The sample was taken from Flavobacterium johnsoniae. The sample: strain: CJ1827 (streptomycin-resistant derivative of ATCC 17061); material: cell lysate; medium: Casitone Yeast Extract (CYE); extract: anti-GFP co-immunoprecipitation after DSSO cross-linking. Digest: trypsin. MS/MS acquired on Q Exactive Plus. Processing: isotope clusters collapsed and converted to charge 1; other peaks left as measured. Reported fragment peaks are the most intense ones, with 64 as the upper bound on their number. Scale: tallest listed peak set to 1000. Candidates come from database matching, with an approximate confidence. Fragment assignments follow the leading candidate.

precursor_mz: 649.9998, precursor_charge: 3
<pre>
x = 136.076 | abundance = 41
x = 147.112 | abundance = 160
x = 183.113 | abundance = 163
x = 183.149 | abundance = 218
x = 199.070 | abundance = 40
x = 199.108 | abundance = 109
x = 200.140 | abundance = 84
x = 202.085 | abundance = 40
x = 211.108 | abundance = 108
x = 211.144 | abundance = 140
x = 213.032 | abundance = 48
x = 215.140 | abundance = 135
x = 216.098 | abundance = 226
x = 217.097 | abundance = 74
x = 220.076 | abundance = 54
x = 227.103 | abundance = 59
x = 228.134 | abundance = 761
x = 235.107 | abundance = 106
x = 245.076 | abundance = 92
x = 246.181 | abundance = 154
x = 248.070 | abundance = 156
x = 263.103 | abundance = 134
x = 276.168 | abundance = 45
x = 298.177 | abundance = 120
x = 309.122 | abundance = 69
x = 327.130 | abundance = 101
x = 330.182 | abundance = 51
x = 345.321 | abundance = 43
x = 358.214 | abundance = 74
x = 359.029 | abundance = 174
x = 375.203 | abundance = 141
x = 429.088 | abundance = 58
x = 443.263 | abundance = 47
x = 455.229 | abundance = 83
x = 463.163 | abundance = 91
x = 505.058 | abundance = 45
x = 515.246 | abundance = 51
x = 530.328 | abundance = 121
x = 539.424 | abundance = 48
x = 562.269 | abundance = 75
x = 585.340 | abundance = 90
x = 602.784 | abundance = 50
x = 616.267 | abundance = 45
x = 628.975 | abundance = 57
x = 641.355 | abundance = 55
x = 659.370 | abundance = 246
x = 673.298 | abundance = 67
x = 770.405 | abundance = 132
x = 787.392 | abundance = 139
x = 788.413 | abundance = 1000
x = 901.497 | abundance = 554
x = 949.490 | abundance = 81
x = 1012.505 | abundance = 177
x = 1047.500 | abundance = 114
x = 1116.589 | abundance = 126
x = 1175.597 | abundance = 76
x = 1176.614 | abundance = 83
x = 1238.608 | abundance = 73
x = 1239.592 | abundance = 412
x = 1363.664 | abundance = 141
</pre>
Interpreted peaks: 147.112 (y1) | 246.181 (y2) | 530.328 (y5) | 659.370 (y6) | 788.413 (y7) | 901.497 (y8) | 1116.589 (y10) | 1363.664 (y12) | 787.392 (y14²⁺) | 228.134 (b2) | 375.203 (b3) | 585.340 (b5) | 1047.500 (b9) | 641.355 (y6-H2O) | 770.405 (y7-H2O) | 211.108 (b2-NH3) | 455.229 (b4-NH3) | 200.140 (a2) | 183.149 (internal-PI-CO) | 211.144 (internal-PI) | 216.098 (internal-SQ) | 220.076 (internal-SC(+57.02)-CO) | 248.070 (internal-SC(+57.02)) | 298.177 (internal-PIS) | 358.214 (internal-FPI) | 463.163 (internal-SC(+57.02)SQ) | 673.298 (internal-PISC(+57.02)SQ)
Interpretation: LNFPISC(+57.02)SQIEENGIVK
Match confidence: secure
Modified residues: carbamidomethylation on C7; Elemental formula: C85H138N22O28S; Cleavages seen: 10 of 16